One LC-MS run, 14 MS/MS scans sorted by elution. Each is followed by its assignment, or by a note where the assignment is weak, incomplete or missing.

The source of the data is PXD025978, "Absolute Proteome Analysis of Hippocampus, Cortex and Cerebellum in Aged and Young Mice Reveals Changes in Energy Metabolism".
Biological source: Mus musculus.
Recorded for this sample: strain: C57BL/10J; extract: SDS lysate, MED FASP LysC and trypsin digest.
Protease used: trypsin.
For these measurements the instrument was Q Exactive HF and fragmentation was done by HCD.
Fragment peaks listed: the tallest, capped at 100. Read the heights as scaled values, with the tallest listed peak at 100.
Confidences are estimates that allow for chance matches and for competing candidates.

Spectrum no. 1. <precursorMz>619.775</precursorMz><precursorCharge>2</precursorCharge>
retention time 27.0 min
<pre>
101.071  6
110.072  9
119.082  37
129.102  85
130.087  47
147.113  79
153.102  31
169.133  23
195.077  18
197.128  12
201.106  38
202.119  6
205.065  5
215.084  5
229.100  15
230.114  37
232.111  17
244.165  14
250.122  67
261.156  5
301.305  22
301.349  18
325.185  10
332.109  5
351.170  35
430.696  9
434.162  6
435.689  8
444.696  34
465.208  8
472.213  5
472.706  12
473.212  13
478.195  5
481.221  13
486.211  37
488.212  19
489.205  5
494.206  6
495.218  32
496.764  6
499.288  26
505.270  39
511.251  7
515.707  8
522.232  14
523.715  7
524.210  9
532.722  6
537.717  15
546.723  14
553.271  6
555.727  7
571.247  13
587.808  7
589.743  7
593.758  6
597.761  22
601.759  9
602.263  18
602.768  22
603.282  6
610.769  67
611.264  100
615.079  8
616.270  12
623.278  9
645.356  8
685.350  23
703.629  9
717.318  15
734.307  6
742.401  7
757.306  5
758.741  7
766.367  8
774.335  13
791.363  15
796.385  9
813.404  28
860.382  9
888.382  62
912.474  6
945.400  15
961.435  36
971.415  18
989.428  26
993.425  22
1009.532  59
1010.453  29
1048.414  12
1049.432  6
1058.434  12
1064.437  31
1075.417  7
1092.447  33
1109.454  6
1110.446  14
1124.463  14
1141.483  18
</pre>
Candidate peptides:
1) PMCRQTGNTCK, probability 99%
Interpreted peaks:
mz,ion
101.071,imm. Q
129.102,y1-H2O
130.087,y1-NH3
147.113,y1
201.106,a2
202.119,int. QT-CO
205.065,int. TC
229.100,b2
230.114,int. QT
232.111,y2-H2O
250.122,y2
332.109,b3
351.170,y3
435.689,b8-H2O 2+
444.696,b8 2+
465.208,y4
486.211,b9-H2O 2+
488.212,b4
495.218,b9 2+
522.232,y5
537.717,b10-H2O 2+
546.723,b10 2+
571.247,y10 2+
610.769,precursor-H2O 2+
611.264,precursor-NH3 2+
616.270,b5
623.278,y6
717.318,b6
734.307,y7-NH3
757.306,b7-NH3
774.335,b7
860.382,a8
888.382,b8
961.435,a9
971.415,b9-H2O
989.428,b9
993.425,y9-NH3
1010.453,y9
1064.437,a10
1075.417,b10-NH3
1092.447,b10
1124.463,y10-NH3
1141.483,y10

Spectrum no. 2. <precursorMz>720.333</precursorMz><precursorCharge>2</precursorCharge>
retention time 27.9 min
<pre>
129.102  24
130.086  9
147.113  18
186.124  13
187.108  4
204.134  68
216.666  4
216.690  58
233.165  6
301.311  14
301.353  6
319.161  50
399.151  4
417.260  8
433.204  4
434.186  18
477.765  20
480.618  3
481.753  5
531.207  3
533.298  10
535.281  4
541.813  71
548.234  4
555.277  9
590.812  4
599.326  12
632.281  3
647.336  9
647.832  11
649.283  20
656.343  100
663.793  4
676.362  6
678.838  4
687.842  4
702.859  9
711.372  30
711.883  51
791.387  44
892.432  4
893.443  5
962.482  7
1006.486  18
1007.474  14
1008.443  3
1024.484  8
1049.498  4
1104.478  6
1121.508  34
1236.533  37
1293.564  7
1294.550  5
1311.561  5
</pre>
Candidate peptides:
1) IFRQMDTNN[+0.9840]DGK, probability 95%
Interpreted peaks:
mz,ion
129.102,y1-H2O
130.086,y1-NH3
147.113,y1
186.124,y2-H2O
187.108,y2-NH3
204.134,y2
233.165,a2
319.161,y3
417.260,b3
434.186,y4
531.207,y5-NH3
548.234,y5
649.283,y6
663.793,y11 2+
676.362,b5
791.387,b6
892.432,b7
893.443,b7 13C
1006.486,b8
1104.478,b9-NH3
1121.508,b9
1236.533,b10
1293.564,b11

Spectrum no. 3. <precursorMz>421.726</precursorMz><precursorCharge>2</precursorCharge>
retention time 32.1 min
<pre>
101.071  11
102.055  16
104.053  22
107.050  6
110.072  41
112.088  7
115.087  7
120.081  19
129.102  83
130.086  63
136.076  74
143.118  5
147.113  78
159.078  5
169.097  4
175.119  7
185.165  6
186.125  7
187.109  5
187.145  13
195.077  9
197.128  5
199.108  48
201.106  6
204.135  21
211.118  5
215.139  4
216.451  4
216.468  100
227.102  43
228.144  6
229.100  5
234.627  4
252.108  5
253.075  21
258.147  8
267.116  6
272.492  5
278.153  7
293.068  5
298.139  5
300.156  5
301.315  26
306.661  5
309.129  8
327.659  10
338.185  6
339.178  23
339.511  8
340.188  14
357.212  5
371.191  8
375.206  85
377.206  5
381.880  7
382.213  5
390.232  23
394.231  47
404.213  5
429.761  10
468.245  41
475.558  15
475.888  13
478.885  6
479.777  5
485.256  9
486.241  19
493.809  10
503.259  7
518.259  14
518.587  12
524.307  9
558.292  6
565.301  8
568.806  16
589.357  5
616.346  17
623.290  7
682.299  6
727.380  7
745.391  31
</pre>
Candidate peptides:
1) PEIQPMK, probability 99%
Interpreted peaks:
mz,ion
101.071,imm. Q
102.055,imm. E
104.053,imm. M
129.102,y1-H2O
130.086,y1-NH3
147.113,y1
199.108,a2
227.102,b2
278.153,y2
340.188,b3
371.191,int. EIQ
375.206,y3
468.245,b4
485.256,y4-H2O
486.241,y4-NH3
503.259,y4
565.301,b5
616.346,y5
727.380,y6-H2O
745.391,y6

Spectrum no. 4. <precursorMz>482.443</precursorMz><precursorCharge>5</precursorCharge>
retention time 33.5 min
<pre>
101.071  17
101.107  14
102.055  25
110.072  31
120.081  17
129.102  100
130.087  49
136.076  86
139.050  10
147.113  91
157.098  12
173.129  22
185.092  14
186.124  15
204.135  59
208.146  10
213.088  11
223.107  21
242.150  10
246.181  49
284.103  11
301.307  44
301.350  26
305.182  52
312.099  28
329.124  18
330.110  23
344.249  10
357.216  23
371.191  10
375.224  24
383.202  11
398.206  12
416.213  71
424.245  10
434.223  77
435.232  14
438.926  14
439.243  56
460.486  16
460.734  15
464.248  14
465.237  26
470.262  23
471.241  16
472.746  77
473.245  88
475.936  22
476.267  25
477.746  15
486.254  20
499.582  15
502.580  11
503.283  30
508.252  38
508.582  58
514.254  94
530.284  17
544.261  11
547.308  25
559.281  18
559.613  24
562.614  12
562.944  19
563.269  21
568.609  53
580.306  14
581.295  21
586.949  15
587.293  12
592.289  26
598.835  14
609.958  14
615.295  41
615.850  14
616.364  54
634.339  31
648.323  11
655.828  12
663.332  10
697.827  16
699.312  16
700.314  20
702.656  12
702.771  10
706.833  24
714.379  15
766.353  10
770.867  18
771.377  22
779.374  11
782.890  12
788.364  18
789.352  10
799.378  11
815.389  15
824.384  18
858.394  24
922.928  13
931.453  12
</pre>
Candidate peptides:
1) KPAPRAPEPN[+0.9840]NHTEYASIETGK, probability 75%
2) KPAPRAPEPNN[+0.9840]HTEYASIETGK, probability 20%
Interpreted peaks, taking the likeliest candidate:
mz,ion
101.107,a1
102.055,imm. E
110.072,imm. H
129.102,y1-H2O
130.087,y1-NH3
136.076,imm. Y
147.113,y1
186.124,y2-H2O
204.135,y2
208.146,b2-H2O
305.182,y3
416.213,y4-H2O
424.245,b8 2+
434.223,y4
471.241,b13 3+
514.254,b14 3+
530.284,b10 2+
547.308,y5
568.609,b15 3+
592.289,b16 3+
634.339,y6
655.828,b12 2+
922.928,b17-NH3 2+
931.453,b17 2+

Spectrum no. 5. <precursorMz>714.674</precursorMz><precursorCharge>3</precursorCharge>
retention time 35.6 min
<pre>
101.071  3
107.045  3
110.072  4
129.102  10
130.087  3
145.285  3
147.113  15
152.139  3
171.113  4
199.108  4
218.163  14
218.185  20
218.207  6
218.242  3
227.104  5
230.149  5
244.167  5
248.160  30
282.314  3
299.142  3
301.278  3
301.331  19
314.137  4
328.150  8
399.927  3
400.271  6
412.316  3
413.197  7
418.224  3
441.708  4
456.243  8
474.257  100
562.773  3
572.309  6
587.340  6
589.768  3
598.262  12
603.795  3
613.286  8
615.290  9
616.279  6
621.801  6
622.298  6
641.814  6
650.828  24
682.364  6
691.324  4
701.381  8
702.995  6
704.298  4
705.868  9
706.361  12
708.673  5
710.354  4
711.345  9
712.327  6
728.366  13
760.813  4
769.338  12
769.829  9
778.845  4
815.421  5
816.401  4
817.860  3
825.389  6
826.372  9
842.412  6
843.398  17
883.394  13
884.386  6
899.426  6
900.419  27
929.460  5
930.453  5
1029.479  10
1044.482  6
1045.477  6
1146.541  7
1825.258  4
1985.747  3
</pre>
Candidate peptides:
1) QQRSDLN[+0.9840]GPTDNNNIPETK, probability 80%
2) QQRSDLNGPTDN[+0.9840]NNIPETK, probability 15%
3) QQRSDLNGPTDNN[+0.9840]NIPETK, probability 5%
Interpreted peaks, taking the likeliest candidate:
mz,ion
101.071,a1
129.102,y1-H2O
130.087,y1-NH3
147.113,y1
171.113,int. PT-CO
199.108,int. PT
227.104,int. PE
230.149,y2-H2O
248.160,y2
299.142,b5-H2O 2+
314.137,int. PTD
328.150,int. PET
413.197,b7-H2O 2+
441.708,b8-H2O 2+
456.243,y4-H2O
474.257,y4
587.340,y5
598.262,b5-NH3
613.286,y11-NH3 2+
615.290,b5
621.801,y11 2+
622.298,y11 2+ 13C
701.381,y6
708.673,precursor-H2O 3+
710.354,b6-H2O
711.345,b6-NH3
728.366,b6
769.338,b14-H2O 2+
769.829,b14-NH3 2+
815.421,y7
825.389,b7-H2O
826.372,b7-NH3
843.398,b7
883.394,b16 2+
900.419,b8
929.460,y8
1044.482,y9
1045.477,y9 13C

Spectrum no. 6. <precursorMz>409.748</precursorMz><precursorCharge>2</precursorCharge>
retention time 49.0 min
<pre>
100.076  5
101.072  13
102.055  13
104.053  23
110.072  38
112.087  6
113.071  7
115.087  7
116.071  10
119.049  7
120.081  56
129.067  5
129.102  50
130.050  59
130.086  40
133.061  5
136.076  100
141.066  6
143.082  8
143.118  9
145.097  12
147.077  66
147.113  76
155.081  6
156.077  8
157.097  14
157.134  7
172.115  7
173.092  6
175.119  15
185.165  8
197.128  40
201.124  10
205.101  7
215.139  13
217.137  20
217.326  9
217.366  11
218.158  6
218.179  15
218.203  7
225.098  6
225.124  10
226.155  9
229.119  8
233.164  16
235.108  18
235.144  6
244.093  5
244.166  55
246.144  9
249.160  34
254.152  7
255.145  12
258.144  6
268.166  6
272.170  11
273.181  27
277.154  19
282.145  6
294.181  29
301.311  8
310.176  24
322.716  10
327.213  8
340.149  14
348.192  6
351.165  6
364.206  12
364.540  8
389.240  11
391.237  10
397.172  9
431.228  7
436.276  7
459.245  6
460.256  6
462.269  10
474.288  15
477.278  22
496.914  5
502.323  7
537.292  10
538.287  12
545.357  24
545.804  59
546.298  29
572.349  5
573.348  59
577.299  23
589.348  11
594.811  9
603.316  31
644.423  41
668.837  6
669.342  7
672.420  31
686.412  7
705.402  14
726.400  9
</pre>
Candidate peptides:
1) IGRFVVQ, probability 95%
Interpreted peaks:
mz,ion
101.072,imm. Q
112.087,imm. R-NH3
120.081,imm. F
129.067,y1-H2O
130.050,y1-NH3
143.118,a2
147.077,y1
229.119,y2-NH3
246.144,y2
327.213,b3
474.288,b4
545.357,a5
573.348,b5
644.423,a6
672.420,b6
705.402,y6

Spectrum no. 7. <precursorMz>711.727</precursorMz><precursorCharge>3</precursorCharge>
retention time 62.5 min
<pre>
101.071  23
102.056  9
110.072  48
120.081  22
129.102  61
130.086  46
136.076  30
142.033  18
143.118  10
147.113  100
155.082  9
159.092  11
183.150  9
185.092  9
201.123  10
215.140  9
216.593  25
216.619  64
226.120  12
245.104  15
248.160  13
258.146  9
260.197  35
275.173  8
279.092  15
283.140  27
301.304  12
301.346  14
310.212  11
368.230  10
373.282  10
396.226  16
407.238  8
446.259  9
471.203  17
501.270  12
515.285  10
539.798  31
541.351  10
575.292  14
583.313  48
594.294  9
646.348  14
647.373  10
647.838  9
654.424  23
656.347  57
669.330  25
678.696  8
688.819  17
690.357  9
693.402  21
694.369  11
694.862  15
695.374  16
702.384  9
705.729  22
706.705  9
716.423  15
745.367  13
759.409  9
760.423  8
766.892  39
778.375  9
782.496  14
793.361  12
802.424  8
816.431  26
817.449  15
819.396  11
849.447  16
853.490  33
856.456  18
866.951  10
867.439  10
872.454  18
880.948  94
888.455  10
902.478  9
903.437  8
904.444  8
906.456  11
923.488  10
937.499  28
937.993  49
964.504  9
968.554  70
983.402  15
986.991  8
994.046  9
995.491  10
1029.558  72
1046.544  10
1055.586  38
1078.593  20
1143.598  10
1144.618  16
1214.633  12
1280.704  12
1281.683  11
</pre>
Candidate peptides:
1) LARTVLQADSPQHDVEILK, probability 99%
Interpreted peaks:
mz,ion
101.071,imm. Q
102.056,imm. E
110.072,imm. H
129.102,y1-H2O
130.086,y1-NH3
147.113,y1
185.092,int. SP
201.123,int. TV
226.120,int. PQ
260.197,y2
373.282,y3
539.798,y9 2+
541.351,b5
583.313,y10 2+
654.424,b6
705.729,precursor-H2O 3+
716.423,y6
766.892,b14 2+
782.496,b7
816.431,b15 2+
853.490,y7
872.454,b16-NH3 2+
880.948,b16 2+
888.455,y16-NH3 2+
937.499,b17 2+
937.993,b17 2+ 13C
964.504,y8-NH3
968.554,b9
994.046,b18 2+
1055.586,b10
1078.593,y9
1280.704,b12

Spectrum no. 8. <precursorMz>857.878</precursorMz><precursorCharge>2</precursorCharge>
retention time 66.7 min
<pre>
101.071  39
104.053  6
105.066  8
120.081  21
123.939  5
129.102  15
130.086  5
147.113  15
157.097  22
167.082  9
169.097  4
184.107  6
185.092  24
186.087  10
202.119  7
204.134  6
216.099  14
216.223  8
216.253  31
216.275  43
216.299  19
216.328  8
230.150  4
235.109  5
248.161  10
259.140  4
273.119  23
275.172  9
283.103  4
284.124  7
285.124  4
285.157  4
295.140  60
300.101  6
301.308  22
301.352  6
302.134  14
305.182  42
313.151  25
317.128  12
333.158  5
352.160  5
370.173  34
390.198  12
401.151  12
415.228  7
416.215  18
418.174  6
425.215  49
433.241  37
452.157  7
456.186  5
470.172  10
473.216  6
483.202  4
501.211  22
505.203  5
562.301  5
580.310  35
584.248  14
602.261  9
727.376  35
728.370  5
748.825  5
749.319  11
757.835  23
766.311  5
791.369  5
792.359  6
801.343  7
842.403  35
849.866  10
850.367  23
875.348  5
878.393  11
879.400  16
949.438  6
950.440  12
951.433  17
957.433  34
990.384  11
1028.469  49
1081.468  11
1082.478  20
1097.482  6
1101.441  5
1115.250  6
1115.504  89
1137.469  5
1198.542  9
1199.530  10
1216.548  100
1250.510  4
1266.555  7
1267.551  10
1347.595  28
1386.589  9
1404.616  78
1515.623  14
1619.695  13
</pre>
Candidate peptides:
1) VSDFGQMASGMN[+0.9840]VDAGK, probability 75%
Interpreted peaks:
mz,ion
101.071,imm. Q
104.053,imm. M
120.081,imm. F
129.102,y1-H2O
130.086,y1-NH3
147.113,y1
169.097,b2-H2O
204.134,y2
275.172,y3
284.124,b3-H2O
302.134,b3
390.198,y4
792.359,y8
879.400,y9
950.440,y10
1081.468,y11
1266.555,y13
1267.551,y13 13C

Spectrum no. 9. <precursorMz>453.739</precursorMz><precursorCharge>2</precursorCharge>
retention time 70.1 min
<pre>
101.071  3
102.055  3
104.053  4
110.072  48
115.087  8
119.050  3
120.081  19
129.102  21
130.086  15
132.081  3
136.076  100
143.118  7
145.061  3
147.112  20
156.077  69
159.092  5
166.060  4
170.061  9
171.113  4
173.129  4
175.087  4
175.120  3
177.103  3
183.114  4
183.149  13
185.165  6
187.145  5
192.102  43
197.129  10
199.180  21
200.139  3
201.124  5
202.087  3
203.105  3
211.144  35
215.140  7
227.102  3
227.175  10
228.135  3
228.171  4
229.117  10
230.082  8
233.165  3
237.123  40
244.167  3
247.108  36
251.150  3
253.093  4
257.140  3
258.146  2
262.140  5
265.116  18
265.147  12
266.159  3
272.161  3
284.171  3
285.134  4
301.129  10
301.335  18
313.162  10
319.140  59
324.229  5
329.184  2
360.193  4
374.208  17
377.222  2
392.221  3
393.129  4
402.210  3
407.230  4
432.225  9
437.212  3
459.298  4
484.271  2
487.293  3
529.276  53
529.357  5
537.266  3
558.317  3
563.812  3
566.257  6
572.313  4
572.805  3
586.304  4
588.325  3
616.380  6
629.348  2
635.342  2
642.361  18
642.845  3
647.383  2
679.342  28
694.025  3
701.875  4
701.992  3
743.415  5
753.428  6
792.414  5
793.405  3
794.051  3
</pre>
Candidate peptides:
1) YTLPLYH, probability 99%
Interpreted peaks:
mz,ion
110.072,imm. H
136.076,imm. Y
156.077,y1
183.149,int. LP-CO
187.145,int. TL-CO
197.129,int. TL-H2O
211.144,int. LP
215.140,int. TL
237.123,a2
247.108,b2-H2O
265.116,b2
265.147,y4 2+
301.129,y2-H2O
319.140,y2
324.229,int. LPL
360.193,b3-H2O
374.208,int. PLY
432.225,y3
487.293,int. LPLY
529.276,y4
642.361,y5
743.415,y6

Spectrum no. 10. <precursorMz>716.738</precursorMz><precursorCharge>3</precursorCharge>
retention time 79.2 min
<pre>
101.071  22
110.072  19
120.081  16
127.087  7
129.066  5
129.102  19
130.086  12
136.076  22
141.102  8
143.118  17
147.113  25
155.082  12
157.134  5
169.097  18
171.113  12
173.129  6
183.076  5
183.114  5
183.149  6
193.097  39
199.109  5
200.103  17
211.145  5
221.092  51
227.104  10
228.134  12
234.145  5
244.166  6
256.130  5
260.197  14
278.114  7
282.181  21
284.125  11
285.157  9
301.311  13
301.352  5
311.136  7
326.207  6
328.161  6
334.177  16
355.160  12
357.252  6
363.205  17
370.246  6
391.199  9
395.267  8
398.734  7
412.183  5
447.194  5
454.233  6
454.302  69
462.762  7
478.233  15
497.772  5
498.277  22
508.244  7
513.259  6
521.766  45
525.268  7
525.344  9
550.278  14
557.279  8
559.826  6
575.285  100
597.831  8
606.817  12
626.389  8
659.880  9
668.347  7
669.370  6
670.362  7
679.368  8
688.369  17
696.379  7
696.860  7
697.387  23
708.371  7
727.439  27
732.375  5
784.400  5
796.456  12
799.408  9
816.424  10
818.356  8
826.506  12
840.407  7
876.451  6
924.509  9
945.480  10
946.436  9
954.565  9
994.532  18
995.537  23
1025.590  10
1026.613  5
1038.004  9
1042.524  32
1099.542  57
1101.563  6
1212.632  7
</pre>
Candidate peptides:
1) PAILSSQVQAQAQVTTAPPLK, probability 99%
Interpreted peaks:
mz,ion
101.071,imm. Q
129.102,y1-H2O
130.086,y1-NH3
141.102,a2
147.113,y1
169.097,b2
260.197,y2
282.181,b3
328.161,int. QAQ
357.252,y3
395.267,b4
454.302,y4
525.344,y5
626.389,y6
679.368,b7-H2O
697.387,b7
727.439,y7
796.456,b8
826.506,y8
924.509,b9
954.565,y9
995.537,b10
1025.590,y10

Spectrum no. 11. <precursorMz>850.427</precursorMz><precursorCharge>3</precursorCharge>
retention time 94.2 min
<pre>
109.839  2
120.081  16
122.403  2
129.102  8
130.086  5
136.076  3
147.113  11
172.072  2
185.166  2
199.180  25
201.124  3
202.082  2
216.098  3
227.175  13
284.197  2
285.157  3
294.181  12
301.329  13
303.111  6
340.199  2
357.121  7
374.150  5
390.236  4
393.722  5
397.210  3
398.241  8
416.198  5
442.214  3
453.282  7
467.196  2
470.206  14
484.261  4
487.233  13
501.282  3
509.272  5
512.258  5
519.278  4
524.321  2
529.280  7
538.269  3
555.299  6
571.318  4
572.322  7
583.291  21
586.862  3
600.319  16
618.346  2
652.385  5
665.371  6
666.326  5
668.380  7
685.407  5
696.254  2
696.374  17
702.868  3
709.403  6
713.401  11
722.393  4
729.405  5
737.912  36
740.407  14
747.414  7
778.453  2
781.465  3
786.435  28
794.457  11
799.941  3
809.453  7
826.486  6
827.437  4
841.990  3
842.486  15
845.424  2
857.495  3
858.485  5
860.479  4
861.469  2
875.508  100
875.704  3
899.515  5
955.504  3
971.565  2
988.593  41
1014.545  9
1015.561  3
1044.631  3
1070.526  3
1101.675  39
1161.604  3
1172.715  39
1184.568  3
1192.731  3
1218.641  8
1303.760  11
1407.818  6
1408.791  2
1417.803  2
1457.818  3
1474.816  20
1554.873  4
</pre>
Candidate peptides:
1) ENQRLVSQDNFGFDLPAVEAATK, probability 99%
Interpreted peaks:
mz,ion
120.081,imm. F
129.102,y1-H2O
130.086,y1-NH3
147.113,y1
216.098,a2
390.236,y4
393.722,y8 2+
519.278,y5
618.346,y6
666.326,b11 2+
722.393,b6-H2O
740.407,b6
786.435,y8
827.437,b7
899.515,y9
955.504,b8
1014.545,y10
1070.526,b9
1161.604,y11
1184.568,b10
1218.641,y12

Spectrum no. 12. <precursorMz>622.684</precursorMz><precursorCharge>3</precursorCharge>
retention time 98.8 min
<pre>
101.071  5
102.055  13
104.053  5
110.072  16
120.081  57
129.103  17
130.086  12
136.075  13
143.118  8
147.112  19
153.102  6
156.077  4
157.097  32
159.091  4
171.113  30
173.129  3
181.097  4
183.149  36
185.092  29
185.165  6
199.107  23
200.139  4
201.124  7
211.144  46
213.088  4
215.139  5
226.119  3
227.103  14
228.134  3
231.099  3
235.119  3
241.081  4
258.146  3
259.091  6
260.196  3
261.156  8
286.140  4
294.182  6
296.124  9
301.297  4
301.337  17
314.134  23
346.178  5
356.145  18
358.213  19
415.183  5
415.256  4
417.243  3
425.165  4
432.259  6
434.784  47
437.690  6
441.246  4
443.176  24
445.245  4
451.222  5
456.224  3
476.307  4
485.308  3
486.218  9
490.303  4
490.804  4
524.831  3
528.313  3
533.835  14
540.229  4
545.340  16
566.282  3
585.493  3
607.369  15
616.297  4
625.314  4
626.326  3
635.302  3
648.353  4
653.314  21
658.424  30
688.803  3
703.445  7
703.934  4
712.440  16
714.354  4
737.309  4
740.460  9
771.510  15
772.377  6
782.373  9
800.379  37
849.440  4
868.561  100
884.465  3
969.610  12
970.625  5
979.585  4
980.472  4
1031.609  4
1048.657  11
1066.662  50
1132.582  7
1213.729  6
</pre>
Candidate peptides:
1) SPEEPLFPTPLLLREK, probability 99%
Interpreted peaks:
mz,ion
102.055,imm. E
120.081,imm. F
129.103,y1-H2O
130.086,y1-NH3
147.112,y1
157.097,a2
171.113,int. PT-CO
181.097,int. PT-H2O
183.149,int. PL-CO
185.092,b2
199.107,int. PT
211.144,int. PL
227.103,int. PE
231.099,int. EE-CO
241.081,int. EE-H2O
258.146,y2-H2O
259.091,int. EE
286.140,a3
296.124,b3-H2O
314.134,b3
346.178,int. FPT
356.145,int. PEE
358.213,int. PLF
415.183,a4
425.165,b4-H2O
432.259,y3
434.784,y7 2+
443.176,b4
476.307,y8-H2O 2+
485.308,y8 2+
524.831,y9-H2O 2+
528.313,y4-NH3
533.835,y9 2+
540.229,b5
545.340,y4
566.282,int. PEEPL
607.369,y10 2+
625.314,a6
635.302,b6-H2O
653.314,b6
658.424,y5
712.440,y12 2+
771.510,y6
782.373,b7-H2O
800.379,b7
868.561,y7
969.610,y8
980.472,b9-H2O
1048.657,y9-H2O
1066.662,y9
1213.729,y10

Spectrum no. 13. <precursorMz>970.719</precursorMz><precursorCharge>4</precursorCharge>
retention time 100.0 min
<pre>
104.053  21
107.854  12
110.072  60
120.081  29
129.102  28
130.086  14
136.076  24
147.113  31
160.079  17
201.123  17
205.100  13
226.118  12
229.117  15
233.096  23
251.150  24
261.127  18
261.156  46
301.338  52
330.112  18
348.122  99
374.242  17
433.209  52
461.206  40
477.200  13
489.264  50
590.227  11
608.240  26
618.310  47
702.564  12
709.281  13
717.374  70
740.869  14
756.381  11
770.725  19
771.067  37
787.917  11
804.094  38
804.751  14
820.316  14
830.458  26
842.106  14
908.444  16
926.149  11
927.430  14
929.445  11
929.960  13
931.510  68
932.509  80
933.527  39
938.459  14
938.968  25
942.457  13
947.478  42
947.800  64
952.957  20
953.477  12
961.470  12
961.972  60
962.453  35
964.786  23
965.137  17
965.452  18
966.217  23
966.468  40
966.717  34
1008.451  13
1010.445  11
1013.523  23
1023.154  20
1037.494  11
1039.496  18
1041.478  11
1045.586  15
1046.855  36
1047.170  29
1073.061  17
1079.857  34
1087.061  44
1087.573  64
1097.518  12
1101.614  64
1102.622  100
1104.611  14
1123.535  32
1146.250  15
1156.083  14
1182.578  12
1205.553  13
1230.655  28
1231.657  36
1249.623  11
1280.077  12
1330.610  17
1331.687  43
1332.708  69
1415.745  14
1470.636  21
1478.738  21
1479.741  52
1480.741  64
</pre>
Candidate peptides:
1) MARSSPYPTDVARVVN[+0.9840]APIFHVNSDDPEAVMYVCK, probability 20%
2) MAR[+0.9840]SSPYPTDVARVVNAPIFHVNSDDPEAVMYVCK, probability 10%
Interpreted peaks, taking the likeliest candidate:
mz,ion
104.053,imm. M
110.072,imm. H
120.081,imm. F
129.102,y1-H2O
130.086,y1-NH3
136.076,imm. Y
147.113,y1
233.096,y2-NH3
477.200,int. YPTD
771.067,b21 3+
804.094,b22 3+
842.106,b23 3+
927.430,y16 2+
942.457,y8
947.800,b26 3+
966.217,precursor-H2O 4+
966.468,precursor-NH3 4+
966.717,precursor-NH3 4+ 13C
1023.154,b28 3+
1039.496,y9
1046.855,b29 3+
1079.857,b30 3+
1087.573,b20 2+
1123.535,b31 3+
1156.083,b21 2+
1205.553,b11
1470.636,y13

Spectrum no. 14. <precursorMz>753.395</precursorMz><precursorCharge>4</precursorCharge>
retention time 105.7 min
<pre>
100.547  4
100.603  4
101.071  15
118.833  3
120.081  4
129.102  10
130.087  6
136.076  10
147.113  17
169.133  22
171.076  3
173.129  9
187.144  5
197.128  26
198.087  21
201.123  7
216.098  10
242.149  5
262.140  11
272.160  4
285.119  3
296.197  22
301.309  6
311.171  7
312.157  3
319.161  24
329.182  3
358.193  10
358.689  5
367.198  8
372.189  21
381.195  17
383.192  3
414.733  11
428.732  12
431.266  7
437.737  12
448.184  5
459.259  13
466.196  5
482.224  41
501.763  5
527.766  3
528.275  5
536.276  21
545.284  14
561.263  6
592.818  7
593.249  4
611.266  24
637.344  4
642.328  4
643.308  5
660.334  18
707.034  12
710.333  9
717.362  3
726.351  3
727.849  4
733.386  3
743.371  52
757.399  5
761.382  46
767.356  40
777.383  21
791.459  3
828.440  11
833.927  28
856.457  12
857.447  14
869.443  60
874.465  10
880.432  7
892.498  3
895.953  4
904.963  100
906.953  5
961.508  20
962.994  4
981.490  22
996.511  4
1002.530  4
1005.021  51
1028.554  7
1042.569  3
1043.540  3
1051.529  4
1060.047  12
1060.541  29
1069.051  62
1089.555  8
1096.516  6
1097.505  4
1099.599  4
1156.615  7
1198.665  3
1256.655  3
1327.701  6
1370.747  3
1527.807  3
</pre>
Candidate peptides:
1) PVVYSNTIQSLAAIVRAMDTLGVEYGDK, probability 99%
Interpreted peaks:
mz,ion
101.071,imm. Q
129.102,y1-H2O
130.087,y1-NH3
136.076,imm. Y
147.113,y1
169.133,a2
173.129,int. SL-CO
197.128,b2
198.087,int. NT-H2O
201.123,int. SL
216.098,int. NT
242.149,int. IQ
262.140,y2
272.160,int. SLA
296.197,b3
311.171,int. NTI-H2O
319.161,y3
329.182,int. NTI
431.266,a4
459.259,b4
466.196,int. YSNT
482.224,y4
611.266,y5
642.328,b6-H2O
643.308,b6-NH3
660.334,b6
710.333,y6
727.849,y13 2+
733.386,a7
743.371,b7-H2O
761.382,b7
767.356,y7
777.383,y14 2+
833.927,y15 2+
856.457,b8-H2O
857.447,b8-NH3
869.443,y16 2+
874.465,b8
880.432,y8
892.498,b17 2+
895.953,y17-H2O 2+
904.963,y17 2+
961.508,y18 2+
981.490,y9
996.511,y19-NH3 2+
1002.530,b9
1005.021,y19 2+
1060.047,y20-H2O 2+
1060.541,y20-NH3 2+
1069.051,y20 2+
1089.555,b10
1096.516,y10
1256.655,b12-NH3